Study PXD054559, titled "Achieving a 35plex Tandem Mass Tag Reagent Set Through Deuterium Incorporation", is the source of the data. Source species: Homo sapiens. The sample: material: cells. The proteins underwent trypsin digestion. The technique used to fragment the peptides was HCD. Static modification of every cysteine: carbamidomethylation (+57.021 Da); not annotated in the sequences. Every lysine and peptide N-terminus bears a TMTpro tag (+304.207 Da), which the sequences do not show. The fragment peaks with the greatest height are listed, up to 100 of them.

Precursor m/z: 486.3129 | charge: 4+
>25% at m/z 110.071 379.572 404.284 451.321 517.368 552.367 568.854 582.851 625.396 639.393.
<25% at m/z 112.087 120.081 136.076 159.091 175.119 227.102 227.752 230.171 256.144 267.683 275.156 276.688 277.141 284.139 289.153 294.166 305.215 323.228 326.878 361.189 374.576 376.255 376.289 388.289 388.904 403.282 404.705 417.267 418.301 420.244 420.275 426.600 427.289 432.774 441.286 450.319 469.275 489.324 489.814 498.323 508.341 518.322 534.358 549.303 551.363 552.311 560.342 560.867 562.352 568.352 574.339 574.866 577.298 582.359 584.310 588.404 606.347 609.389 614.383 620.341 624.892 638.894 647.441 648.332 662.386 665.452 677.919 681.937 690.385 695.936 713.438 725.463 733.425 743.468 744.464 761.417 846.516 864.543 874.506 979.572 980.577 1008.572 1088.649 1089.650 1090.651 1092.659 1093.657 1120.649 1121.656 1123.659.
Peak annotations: 110.071 is Imm-H | 112.087 is Imm-R-NH3 | 159.091 is Imm-W | 256.144 is int. PW-CO | 267.683 is y2-H2O++ | 276.688 is y2++ | 284.139 is int. PW | 294.166 is int. HR | 305.215 is whole tag | 326.878 is b6+++ | 376.289 is a1 | 388.904 is b7+++ | 404.284 is b1 | 426.600 is b8+++ | 432.774 is b5-NH3++ | 441.286 is b5++ | 451.321 is y1 | 489.814 is b6++ | 517.368 is b2 | 534.358 is y2-H2O | 552.367 is y2 | 574.339 is b7-NH3++ | 577.298 is int. HRPW | 582.851 is b7++ | 588.404 is b3 | 609.389 is y7++ | 639.393 is b8++ | 647.441 is y3-H2O | 665.452 is y3 | 677.919 is y8++ | 695.936 is b9++ | 713.438 is y9++ | 725.463 is b4 | 864.543 is b5-NH3
Peptide: VLAHRPWLITK
Match confidence: 99%
PTMs: only the fixed ones | Molecular formula: C80[13C]14H154N20[15N]4O19 | Mass error: +2.7 ppm | Backbone bonds with an ion: 10 of 10 | Species: Homo sapiens | Measured neutral mass: 1941.222 Da | Residues whose order the peaks leave open: none